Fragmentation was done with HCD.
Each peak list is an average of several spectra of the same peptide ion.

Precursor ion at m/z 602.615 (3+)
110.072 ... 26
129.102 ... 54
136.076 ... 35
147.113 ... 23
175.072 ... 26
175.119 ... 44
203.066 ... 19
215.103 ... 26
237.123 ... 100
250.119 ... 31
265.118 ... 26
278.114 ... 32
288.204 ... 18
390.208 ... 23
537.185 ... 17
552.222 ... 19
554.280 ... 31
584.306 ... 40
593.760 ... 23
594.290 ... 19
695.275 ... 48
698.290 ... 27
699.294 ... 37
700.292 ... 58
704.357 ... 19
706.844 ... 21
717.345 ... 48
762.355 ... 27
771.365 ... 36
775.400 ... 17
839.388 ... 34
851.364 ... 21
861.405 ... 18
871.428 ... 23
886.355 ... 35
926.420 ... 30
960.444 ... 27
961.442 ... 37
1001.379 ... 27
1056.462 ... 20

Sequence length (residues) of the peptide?
A total of 15 residues.

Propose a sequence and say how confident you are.
TYEEKVN[+0.9840]SHNGEELR (fairly high, 95%)

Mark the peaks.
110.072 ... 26 Imm-H
129.102 ... 54 unassigned
136.076 ... 35 Imm-Y
147.113 ... 23 unassigned
175.072 ... 26 unassigned
175.119 ... 44 y1
203.066 ... 19 unassigned
215.103 ... 26 unassigned
237.123 ... 100 a2
250.119 ... 31 unassigned
265.118 ... 26 b2
278.114 ... 32 unassigned
288.204 ... 18 y2
390.208 ... 23 unassigned
537.185 ... 17 unassigned
552.222 ... 19 unassigned
554.280 ... 31 unassigned
584.306 ... 40 unassigned
593.760 ... 23 b10-NH3²⁺
594.290 ... 19 unassigned
695.275 ... 48 unassigned
698.290 ... 27 unassigned
699.294 ... 37 unassigned
700.292 ... 58 unassigned
704.357 ... 19 unassigned
706.844 ... 21 y12²⁺
717.345 ... 48 y6
762.355 ... 27 y13-H2O²⁺
771.365 ... 36 y13²⁺
775.400 ... 17 unassigned
839.388 ... 34 unassigned
851.364 ... 21 unassigned
861.405 ... 18 unassigned
871.428 ... 23 unassigned
886.355 ... 35 unassigned
926.420 ... 30 unassigned
960.444 ... 27 unassigned
961.442 ... 37 unassigned
1001.379 ... 27 unassigned
1056.462 ... 20 y9

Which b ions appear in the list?
b2.

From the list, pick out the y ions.
y1, y2, y6, y9, y12 and y13.

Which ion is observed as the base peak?
You are looking at a2 at m/z 237.123, which corresponds to the first 2 residues (TY), charge 1+, minus CO.